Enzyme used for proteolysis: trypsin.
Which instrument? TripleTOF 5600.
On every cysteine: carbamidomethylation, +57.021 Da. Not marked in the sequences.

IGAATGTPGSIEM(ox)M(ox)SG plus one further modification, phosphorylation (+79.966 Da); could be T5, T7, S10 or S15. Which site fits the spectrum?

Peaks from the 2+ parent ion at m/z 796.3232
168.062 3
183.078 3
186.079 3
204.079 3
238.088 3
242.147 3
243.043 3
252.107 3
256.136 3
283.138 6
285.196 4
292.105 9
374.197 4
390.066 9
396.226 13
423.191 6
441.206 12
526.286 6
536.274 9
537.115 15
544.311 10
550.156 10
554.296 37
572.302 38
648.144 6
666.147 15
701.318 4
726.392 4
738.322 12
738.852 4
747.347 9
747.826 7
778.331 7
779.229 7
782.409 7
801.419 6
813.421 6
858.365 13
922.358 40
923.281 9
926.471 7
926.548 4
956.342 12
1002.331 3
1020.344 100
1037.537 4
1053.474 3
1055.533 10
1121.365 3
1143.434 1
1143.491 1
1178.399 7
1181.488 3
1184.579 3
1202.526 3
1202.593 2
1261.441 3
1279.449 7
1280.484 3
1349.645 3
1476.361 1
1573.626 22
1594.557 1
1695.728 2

The answer is S15, corresponding to IGAATGTPGSIEM(ox)M(ox)S(ph)G. The modification must be on S15, not on S10, to fit y4 at 537.115, y5 at 666.147 and b12 at 1055.533. Supporting ion data: y4 at 537.115, b7 at 572.302 and y9 at 1020.344. Fit: S15, not T7. Localization to S15 is in line with y4 at 537.115, b7 at 572.302 and y9 at 1020.344; localization to T5 is not.

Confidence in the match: almost certain, 99%
Peak labels:
y3: 390.066
y4: 537.115
y5: 666.147
y6: 779.229
y8: 923.281
y9: 1020.344
y10: 1121.365
y11: 1178.399
y12: 1279.449
b3: 242.147
b7: 572.302
b9: 726.392
b10: 813.421
b11: 926.471
b12: 1055.533
b13: 1202.593
y5-H2O: 648.144
y9-H3PO4: 922.358
y9-CH4SO: 956.342
y9-H2O: 1002.331
y12-H3PO4: 1181.488
y12-H2O: 1261.441
b5-H2O: 396.226
b7-H2O: 554.296
b12-H2O: 1037.537
b13-H2O: 1184.579
precursor-H3PO4 2+: 747.347